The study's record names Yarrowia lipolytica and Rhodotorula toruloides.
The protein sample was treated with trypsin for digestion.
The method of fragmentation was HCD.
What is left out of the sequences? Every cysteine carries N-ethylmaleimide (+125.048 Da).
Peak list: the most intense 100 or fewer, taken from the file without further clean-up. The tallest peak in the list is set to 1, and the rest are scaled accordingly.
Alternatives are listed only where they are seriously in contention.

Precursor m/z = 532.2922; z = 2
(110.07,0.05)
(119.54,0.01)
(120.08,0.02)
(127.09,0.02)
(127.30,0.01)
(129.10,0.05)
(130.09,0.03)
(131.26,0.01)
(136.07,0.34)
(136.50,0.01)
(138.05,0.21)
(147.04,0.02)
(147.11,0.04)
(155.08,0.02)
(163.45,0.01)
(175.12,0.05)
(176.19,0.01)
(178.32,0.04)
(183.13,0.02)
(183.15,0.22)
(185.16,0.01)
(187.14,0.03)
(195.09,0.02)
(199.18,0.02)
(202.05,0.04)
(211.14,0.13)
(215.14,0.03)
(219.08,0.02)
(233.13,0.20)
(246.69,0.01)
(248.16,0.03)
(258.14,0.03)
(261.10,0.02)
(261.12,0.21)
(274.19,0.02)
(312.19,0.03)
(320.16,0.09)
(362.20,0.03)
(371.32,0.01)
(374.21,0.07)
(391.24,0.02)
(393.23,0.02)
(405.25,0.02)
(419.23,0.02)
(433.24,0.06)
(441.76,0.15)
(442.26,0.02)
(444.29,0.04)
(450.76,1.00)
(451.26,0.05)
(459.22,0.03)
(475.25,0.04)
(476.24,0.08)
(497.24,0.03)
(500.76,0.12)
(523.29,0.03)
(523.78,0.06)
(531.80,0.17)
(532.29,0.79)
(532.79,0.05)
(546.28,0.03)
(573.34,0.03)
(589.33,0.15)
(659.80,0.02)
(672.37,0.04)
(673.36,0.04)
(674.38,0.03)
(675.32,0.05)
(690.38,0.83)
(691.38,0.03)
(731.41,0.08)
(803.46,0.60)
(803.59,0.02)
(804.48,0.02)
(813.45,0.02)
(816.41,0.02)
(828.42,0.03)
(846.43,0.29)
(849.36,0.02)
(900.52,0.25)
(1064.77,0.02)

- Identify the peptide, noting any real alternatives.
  {"YPITLNNTK": "very high, 99%"}

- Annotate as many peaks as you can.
  129.10 [y1-H2O]; 130.09 [y1-NH3]; 136.07 [Imm-Y]; 147.11 [y1]; 183.15 [int. PI-CO]; 187.14 [int. IT-CO]; 211.14 [int. PI]; 215.14 [int. IT]; 233.13 [a2]; 248.16 [y2]; 261.12 [b2]; 312.19 [int. PIT]; 362.20 [y3]; 374.21 [b3]; 393.23 [y7-H2O^2]; 441.76 [y8-H2O^2]; 442.26 [y8-H2O^2 isotope]; 450.76 [y8^2]; 451.26 [y8^2 isotope]; 459.22 [y4-NH3]; 475.25 [b4]; 476.24 [y4]; 523.29 [precursor-H2O^2]; 523.78 [precursor-NH3^2]; 532.29 [precursor^2]; 532.79 [precursor^2 isotope]; 589.33 [y5]; 672.37 [y6-H2O]; 673.36 [y6-NH3]; 690.38 [y6]; 691.38 [y6 isotope]; 803.46 [y7]; 900.52 [y8]